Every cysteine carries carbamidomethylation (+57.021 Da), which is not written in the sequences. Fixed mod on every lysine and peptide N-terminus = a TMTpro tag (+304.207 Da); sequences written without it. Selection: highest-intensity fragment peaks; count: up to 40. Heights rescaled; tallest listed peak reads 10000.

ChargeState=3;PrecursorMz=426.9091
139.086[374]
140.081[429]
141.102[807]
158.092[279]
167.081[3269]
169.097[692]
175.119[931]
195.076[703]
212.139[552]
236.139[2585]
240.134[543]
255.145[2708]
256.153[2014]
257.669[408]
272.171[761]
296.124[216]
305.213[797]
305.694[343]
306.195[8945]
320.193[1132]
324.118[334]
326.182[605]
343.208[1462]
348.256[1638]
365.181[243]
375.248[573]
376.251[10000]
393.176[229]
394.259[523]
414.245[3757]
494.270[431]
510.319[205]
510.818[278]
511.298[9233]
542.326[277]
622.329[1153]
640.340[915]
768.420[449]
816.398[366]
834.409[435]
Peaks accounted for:
| m/z | ion |
|---|---|
| 175.12 | y(1) |
| 272.17 | y(2) |
| 343.21 | y(3) |
| 414.25 | y(4) |
| 511.30 | y(5) |
| 256.15 | y(5)^2+ |
| 640.34 | y(6) |
| 376.25 | b(1) |
| 542.33 | b(3) |
| 768.42 | b(5) |
| 158.09 | y(1)-NH3 |
| 255.15 | y(2)-NH3 |
| 326.18 | y(3)-NH3 |
| 494.27 | y(5)-NH3 |
| 622.33 | y(6)-H2O |
| 348.26 | a(1) |
| 139.09 | internal PS(-h2o)-CO |
| 141.10 | internal PA-CO |
| 167.08 | internal PS(-h2o) |
| 169.10 | internal PA |
| 240.13 | internal PAA |
| 296.12 | internal S(-h2o)PE |
| 393.18 | internal PS(-h2o)PE |
| 305.21 | whole tag |
Peptide: APS(-h2o)PEPAAPR
P(correct): 85%
Other possibilities: none of these (prob. 15%)
Chemical formula: C51[13C]7H92N14[15N]2O16
Monoisotopic mass: 1277.7053 Da
Precursor mass error: +0.2 ppm
Explained intensity: 71%
Bond coverage: 8 of 9
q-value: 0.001
Neutral mass: 1277.705 Da
Residues the ladder does not order: P2-S3

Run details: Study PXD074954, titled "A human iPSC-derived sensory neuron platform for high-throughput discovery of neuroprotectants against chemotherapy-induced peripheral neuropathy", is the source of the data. The sample originates from Homo sapiens. Experimental condition: run type: fraction series; extract: Fe-NTA phosphopeptide enrichment; fraction: 7. Protein cleavage by trypsin. Instrument and fragmentation method: Orbitrap Ascend, HCD.